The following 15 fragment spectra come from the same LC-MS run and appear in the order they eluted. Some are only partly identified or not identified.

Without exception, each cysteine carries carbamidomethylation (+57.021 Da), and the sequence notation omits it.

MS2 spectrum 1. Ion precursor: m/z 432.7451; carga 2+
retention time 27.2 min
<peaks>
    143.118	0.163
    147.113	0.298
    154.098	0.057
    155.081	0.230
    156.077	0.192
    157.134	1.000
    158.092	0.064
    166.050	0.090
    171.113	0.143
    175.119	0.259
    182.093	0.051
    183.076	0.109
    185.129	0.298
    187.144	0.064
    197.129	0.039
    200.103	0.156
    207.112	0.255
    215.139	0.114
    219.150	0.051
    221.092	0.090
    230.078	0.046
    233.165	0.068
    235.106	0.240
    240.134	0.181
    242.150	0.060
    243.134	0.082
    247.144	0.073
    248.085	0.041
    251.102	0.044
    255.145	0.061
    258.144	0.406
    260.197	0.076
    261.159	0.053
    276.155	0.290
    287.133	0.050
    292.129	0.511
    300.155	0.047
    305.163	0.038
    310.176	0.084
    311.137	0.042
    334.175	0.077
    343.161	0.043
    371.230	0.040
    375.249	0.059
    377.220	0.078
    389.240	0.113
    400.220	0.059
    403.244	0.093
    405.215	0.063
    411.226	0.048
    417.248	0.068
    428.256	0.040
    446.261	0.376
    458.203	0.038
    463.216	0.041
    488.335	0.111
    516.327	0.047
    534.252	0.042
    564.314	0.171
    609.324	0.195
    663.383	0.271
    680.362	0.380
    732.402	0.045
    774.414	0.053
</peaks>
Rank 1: ALAYGLEK
Estimated confidence: confident
Error: +0.4 ppm; Measured neutral mass: 863.476 Da
Fragment matches: 147.113 = y1; 276.155 = y2; 389.240 = y3; 446.261 = y4; 609.324 = y5; 305.163 = y5²⁺; 680.362 = y6; 185.129 = b2; 258.144 = y2-H2O; 371.230 = y3-H2O; 157.134 = a2; 292.129 = int. AYG; 300.155 = int. GLE; 334.175 = int. YGL; 405.215 = int. LAYG; 463.216 = int. YGLE

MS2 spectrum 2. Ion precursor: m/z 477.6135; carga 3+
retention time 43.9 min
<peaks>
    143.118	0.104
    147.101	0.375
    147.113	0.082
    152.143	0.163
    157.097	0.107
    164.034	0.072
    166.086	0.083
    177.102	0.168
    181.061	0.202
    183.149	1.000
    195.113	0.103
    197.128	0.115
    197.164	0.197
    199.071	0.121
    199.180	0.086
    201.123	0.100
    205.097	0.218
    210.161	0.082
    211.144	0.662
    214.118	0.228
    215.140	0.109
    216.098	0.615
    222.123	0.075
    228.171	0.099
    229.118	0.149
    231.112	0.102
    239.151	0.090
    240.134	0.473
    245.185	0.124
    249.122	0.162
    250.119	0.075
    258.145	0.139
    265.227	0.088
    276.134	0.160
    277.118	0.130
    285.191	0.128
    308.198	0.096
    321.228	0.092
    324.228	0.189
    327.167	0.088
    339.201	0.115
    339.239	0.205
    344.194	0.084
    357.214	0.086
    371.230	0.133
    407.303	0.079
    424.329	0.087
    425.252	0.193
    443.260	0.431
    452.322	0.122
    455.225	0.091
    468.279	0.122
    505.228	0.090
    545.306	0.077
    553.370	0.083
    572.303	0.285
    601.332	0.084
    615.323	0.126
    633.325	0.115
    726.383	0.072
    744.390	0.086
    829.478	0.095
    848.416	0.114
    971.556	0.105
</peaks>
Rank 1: SQKVEFEKPLIL
Estimated confidence: confident
Error: +0.4 ppm; Measured neutral mass: 1429.819 Da
Fragment matches: 245.185 = y2; 216.098 = b2; 344.194 = b3; 443.260 = b4; 572.303 = b5; 848.416 = b7; 199.071 = b2-NH3; 327.167 = b3-NH3; 425.252 = b4-H2O; 324.228 = int. PLI; 339.201 = int. KVE-H2O; 339.239 = int. KPL; 357.214 = int. KVE; 452.322 = int. KPLI; 468.279 = int. EKPL; 505.228 = int. VEFE

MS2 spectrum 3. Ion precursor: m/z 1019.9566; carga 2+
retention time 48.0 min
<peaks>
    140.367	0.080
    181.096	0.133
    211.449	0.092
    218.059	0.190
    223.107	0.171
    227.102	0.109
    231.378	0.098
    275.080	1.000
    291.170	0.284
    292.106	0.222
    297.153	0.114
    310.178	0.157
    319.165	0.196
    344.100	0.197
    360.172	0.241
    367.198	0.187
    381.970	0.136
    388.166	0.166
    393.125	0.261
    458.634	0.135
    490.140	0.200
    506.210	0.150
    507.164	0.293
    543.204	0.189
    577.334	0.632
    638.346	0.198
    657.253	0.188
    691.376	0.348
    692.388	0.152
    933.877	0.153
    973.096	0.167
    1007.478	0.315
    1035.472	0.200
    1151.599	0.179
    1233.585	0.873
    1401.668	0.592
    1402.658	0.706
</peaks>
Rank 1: SYCGGLPAPENSDNPLGYK
Estimated confidence: fairly confident
Error: -5.7 ppm; Measured neutral mass: 2037.899 Da
Fragment matches: 310.178 = y2; 367.198 = y3; 577.334 = y5; 691.376 = y6; 1007.478 = y9; 1233.585 = y11; 1401.668 = y13; 393.125 = b3-H2O; 507.164 = b5-H2O; 223.107 = a2; 275.080 = int. CGG; 388.166 = int. CGGL; 543.204 = int. PENSD; 657.253 = int. PENSDN

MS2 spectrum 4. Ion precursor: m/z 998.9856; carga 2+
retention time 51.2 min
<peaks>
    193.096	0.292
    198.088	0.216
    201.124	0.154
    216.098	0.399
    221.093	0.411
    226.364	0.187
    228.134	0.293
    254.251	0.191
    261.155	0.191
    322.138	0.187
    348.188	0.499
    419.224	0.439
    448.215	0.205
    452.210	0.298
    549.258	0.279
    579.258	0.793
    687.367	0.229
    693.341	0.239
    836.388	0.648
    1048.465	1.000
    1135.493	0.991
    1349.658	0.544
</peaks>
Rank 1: GYINTVTISPDGSLCASGGK
Estimated confidence: confident
Error: -0.3 ppm; Measured neutral mass: 1995.957 Da
Fragment matches: 261.155 = y3; 348.188 = y4; 419.224 = y5; 579.258 = y6; 836.388 = y9; 1048.465 = y11; 1135.493 = y12; 1349.658 = y14; 221.093 = b2; 448.215 = b4; 549.258 = b5; 193.096 = a2; 198.088 = int. NT-H2O; 201.124 = int. TV; 216.098 = int. NT; 228.134 = int. IN

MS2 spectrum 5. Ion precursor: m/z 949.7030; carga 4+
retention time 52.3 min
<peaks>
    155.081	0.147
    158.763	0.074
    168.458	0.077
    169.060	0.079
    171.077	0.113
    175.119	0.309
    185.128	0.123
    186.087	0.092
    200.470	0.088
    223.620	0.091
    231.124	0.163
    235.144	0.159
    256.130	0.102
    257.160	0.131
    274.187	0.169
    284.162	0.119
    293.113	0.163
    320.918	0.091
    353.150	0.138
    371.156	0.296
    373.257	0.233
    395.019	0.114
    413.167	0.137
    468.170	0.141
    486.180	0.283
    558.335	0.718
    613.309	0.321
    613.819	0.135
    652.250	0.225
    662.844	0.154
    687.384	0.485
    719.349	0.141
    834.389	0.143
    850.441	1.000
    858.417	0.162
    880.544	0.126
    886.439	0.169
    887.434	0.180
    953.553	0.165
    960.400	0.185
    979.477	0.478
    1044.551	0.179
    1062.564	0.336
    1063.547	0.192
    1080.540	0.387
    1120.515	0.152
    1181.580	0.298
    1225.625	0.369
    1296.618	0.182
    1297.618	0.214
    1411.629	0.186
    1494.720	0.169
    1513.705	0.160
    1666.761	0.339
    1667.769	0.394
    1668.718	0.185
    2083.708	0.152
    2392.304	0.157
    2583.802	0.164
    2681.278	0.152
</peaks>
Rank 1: AIKHPEADSLYVSTIAMGDQPGTDDTTEYEGQVVR at M+2
Estimated confidence: fairly confident
Measured neutral mass: 3794.783 Da (M+2 peak)
Fragment matches: 175.119 = y1; 274.187 = y2; 373.257 = y3; 558.335 = y5; 687.384 = y6; 850.441 = y7; 979.477 = y8; 1080.540 = y9; 1181.580 = y10; 1296.618 = y11; 1411.629 = y12; 1666.761 = y15; 185.128 = b2; 1062.564 = b10; 1225.625 = b11; 613.309 = b11²⁺; 662.844 = b12²⁺; 257.160 = y2-NH3; 1044.551 = b10-H2O; 155.081 = int. PG; 186.087 = int. GQ; 256.130 = int. PGT; 293.113 = int. EY; 371.156 = int. PGTD; 413.167 = int. PEAD; 486.180 = int. PGTDD; 1297.618 = y11 13C; 1667.769 = y15 13C

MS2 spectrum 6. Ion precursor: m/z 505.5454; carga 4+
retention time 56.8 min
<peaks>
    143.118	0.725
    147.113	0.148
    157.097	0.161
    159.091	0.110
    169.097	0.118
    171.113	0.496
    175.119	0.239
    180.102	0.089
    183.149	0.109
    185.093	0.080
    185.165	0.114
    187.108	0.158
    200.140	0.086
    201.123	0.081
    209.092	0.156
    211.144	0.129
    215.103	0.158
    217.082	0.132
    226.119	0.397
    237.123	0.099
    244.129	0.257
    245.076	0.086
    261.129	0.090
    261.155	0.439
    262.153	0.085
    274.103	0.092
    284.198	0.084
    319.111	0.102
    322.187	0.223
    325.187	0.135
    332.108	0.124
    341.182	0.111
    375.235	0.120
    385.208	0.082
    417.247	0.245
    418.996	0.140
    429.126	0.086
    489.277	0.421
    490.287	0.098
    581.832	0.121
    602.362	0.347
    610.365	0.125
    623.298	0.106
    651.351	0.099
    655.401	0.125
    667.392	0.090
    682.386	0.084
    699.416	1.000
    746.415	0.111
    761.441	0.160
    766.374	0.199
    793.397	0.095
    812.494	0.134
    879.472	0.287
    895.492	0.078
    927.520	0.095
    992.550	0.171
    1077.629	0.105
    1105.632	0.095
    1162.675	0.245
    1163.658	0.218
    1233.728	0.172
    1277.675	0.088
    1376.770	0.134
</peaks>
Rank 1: IGLVDPDKLRPGDLIGVNK
Estimated confidence: fairly confident
Error: +0.0 ppm; Measured neutral mass: 2018.152 Da
Fragment matches: 147.113 = y1; 261.155 = y2; 417.247 = y4; 655.401 = y12²⁺; 761.441 = y14²⁺; 171.113 = b2; 284.198 = b3; 1376.770 = b13; 244.129 = y2-NH3; 895.492 = y9-NH3; 143.118 = a2; 341.182 = int. PDK; 385.208 = int. GLVD; 610.365 = int. PDKLR

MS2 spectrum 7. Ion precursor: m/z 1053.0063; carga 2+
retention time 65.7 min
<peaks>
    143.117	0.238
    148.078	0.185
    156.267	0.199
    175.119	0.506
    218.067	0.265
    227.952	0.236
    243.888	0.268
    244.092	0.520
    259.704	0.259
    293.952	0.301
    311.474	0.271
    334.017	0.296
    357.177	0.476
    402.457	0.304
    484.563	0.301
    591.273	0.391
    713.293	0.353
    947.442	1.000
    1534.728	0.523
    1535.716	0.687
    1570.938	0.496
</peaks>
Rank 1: DAGINVCSGGIIGLGETAEDR at M+1
Estimated confidence: fairly confident
Measured neutral mass: 2103.998 Da (M+1 peak)
Fragment matches: 175.119 = y1; 591.273 = y5; 947.442 = y9; 1534.728 = y15; 244.092 = b3; 357.177 = b4; 713.293 = b7-NH3

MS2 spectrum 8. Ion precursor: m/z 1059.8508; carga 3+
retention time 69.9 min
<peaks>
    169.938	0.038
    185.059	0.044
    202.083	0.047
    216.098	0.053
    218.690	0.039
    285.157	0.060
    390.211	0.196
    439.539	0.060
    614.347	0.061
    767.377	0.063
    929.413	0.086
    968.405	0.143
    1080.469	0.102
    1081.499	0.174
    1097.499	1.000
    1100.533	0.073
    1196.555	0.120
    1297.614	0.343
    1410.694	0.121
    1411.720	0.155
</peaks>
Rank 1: MRETAESYLGGTVSNAVITVPAYFNDSQR at M+1
Estimated confidence: fairly confident
Measured neutral mass: 3176.531 Da (M+1 peak)
Fragment matches: 390.211 = y3; 929.413 = y7; 1097.499 = y9; 1196.555 = y10; 1297.614 = y11; 1410.694 = y12; 968.405 = b8; 1081.499 = b9; 1080.469 = y9-NH3; 202.083 = int. SN; 216.098 = int. SQ; 285.157 = int. NAV

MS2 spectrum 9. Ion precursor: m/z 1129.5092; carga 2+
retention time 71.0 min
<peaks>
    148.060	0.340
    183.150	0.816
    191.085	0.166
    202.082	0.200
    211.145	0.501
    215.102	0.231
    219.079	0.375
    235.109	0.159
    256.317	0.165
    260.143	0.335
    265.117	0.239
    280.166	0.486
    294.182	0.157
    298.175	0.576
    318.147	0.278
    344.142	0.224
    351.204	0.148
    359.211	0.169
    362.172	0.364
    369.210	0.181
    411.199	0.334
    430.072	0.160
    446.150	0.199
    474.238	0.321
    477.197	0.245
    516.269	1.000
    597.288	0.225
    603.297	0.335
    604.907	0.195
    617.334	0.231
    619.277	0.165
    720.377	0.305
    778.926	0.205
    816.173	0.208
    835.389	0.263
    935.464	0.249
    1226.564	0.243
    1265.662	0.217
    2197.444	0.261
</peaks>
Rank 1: MKVDFVDVEYADENSPLSAE
Estimated confidence: fairly confident
Error: -2.6 ppm; Measured neutral mass: 2257.004 Da
Fragment matches: 148.060 = y1; 516.269 = y5; 603.297 = y6; 260.143 = b2; 359.211 = b3; 474.238 = b4; 720.377 = b6; 835.389 = b7; 1226.564 = b10; 280.166 = int. SPL-H2O; 298.175 = int. SPL; 344.142 = int. DVE; 362.172 = int. VDF; 369.210 = int. PLSA; 446.150 = int. DENS; 477.197 = int. DFVD

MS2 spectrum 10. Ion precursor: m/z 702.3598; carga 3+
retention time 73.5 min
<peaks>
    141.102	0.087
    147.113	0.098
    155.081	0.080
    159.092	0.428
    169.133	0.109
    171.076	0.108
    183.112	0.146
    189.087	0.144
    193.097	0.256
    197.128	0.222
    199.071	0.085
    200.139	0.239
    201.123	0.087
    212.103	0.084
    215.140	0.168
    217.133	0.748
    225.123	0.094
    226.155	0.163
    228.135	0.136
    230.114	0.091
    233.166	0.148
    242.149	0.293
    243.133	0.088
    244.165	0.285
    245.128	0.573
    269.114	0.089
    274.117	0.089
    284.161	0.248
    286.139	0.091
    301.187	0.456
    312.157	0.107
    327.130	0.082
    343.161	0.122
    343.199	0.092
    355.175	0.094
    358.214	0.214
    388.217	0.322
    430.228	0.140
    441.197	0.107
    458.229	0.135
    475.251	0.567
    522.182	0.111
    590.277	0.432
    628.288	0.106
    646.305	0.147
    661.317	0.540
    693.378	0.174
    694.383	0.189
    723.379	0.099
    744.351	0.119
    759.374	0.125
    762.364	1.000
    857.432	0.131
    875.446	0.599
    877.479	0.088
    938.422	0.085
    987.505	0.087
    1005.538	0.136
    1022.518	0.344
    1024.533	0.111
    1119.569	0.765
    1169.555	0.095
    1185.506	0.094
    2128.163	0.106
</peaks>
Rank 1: STLQTDINLPFITADSSGPK
Estimated confidence: fairly confident
Error: -5.3 ppm; Measured neutral mass: 2104.058 Da
Fragment matches: 147.113 = y1; 244.165 = y2; 301.187 = y3; 388.217 = y4; 475.251 = y5; 590.277 = y6; 661.317 = y7; 762.364 = y8; 875.446 = y9; 1022.518 = y10; 1119.569 = y11; 189.087 = b2; 430.228 = b4; 646.305 = b6; 226.155 = y2-H2O; 458.229 = y5-NH3; 744.351 = y8-H2O; 857.432 = y9-H2O; 171.076 = b2-H2O; 284.161 = b3-H2O; 628.288 = b6-H2O; 155.081 = int. GP; 197.128 = int. TL-H2O; 200.139 = int. IN-CO; 212.103 = int. QT-H2O; 215.140 = int. TL; 217.133 = int. PF-CO; 228.135 = int. IN; 230.114 = int. QT; 242.149 = int. LQ; 245.128 = int. PF; 343.161 = int. DIN; 343.199 = int. TLQ; 358.214 = int. LPF

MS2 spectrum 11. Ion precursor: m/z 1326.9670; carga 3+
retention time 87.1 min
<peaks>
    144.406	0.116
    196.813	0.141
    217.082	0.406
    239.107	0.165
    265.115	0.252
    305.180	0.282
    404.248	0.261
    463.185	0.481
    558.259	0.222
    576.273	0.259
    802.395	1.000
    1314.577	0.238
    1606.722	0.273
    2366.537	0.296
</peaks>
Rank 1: SEYTLIDISDDGFLSLMTSDGDTKDDVKLPEGDVGTK at M+2
Estimated confidence: tentative
Measured neutral mass: 3977.879 Da (M+2 peak)
Fragment matches: 305.180 = y3; 404.248 = y4; 802.395 = y8; 217.082 = b2; 463.185 = b4-H2O; 576.273 = b5-H2O

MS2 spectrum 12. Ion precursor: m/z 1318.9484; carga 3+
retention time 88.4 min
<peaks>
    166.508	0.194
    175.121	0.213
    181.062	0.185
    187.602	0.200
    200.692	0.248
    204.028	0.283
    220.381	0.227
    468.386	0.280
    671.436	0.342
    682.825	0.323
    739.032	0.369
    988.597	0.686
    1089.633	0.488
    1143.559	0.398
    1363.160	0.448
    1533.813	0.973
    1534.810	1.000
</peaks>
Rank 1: KSDASNLYSQEDASMDSLENFSPMDTTGFIAIQAIR at M+2
Estimated confidence: tentative
Measured neutral mass: 3953.823 Da (M+2 peak)
Fragment matches: 175.121 = y1; 988.597 = y9; 1089.633 = y10; 1533.813 = y14; 1534.810 = y14 13C

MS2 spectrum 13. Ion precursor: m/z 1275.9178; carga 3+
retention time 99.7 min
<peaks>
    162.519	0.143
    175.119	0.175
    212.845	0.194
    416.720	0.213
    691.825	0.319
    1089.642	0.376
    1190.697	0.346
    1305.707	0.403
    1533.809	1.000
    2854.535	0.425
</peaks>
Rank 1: SDASNLYSQEDASMDSLENFSPMDTTGFIAIQAIR at M+1
Estimated confidence: tentative
Measured neutral mass: 3824.732 Da (M+1 peak)
Fragment matches: 175.119 = y1; 1089.642 = y10; 1190.697 = y11; 1305.707 = y12; 1533.809 = y14

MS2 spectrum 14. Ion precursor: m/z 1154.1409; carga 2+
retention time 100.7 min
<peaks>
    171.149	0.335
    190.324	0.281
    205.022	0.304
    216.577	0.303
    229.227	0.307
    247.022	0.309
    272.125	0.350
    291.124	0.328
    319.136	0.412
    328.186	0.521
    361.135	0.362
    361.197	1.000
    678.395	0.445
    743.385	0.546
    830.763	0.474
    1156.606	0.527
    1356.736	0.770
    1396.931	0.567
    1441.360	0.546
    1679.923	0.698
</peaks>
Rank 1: VVELADPIISLGLATAPVADWR at M+1
Estimated confidence: fairly confident
Measured neutral mass: 2306.267 Da (M+1 peak)
Fragment matches: 361.197 = y2; 743.385 = y6; 1156.606 = y11; 1356.736 = y13; 1679.923 = y16; 328.186 = b3; 171.149 = a2

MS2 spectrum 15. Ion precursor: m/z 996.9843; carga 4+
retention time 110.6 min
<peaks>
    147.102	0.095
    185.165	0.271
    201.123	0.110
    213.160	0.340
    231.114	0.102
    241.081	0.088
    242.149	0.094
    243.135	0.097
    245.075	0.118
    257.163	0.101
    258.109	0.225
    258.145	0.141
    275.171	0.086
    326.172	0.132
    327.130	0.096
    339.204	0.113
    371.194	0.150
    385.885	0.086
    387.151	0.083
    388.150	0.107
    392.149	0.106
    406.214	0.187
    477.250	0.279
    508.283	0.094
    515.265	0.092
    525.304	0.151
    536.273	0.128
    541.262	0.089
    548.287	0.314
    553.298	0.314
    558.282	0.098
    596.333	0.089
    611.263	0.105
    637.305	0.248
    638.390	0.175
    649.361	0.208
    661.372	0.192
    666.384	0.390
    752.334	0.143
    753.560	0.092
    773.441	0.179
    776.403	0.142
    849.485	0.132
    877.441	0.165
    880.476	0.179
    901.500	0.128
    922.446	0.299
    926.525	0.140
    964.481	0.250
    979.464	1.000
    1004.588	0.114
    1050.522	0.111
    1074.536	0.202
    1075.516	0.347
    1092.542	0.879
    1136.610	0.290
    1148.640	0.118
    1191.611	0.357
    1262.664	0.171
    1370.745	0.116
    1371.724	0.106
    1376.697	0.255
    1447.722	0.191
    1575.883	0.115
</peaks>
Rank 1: LVVEDEKISLDELQEEIQEFEDYVQSTDIAAMQK
Estimated confidence: fairly confident
Error: -0.1 ppm; Measured neutral mass: 3983.908 Da
Fragment matches: 275.171 = y2; 406.214 = y3; 477.250 = y4; 548.287 = y5; 661.372 = y6; 776.403 = y7; 877.441 = y8; 964.481 = y9; 1092.542 = y10; 1191.611 = y11; 213.160 = b2; 926.525 = b8; 257.163 = y2-H2O; 258.145 = y2-NH3; 1074.536 = y10-H2O; 1075.516 = y10-NH3; 185.165 = a2; 371.194 = int. ELQ; 387.151 = int. QEE; 392.149 = int. FED

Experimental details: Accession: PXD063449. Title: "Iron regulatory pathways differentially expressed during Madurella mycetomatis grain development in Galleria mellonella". Organism of origin: Madurella mycetomatis. Madurella mycetomatis grain formation was studied in a Galleria mellonella larval infection model by transcriptomics. Conditions of this sample: strain: MM55; material: mycelia; treatment: iron limitation; time: 7 days; medium: iron-deplete yeast nitrogen base with glucose and glutamine, pH 6.5; extract: SDS lysate, FASP tryptic digest. Protease used: trypsin. Fragmentation by HCD; spectra measured on Q Exactive.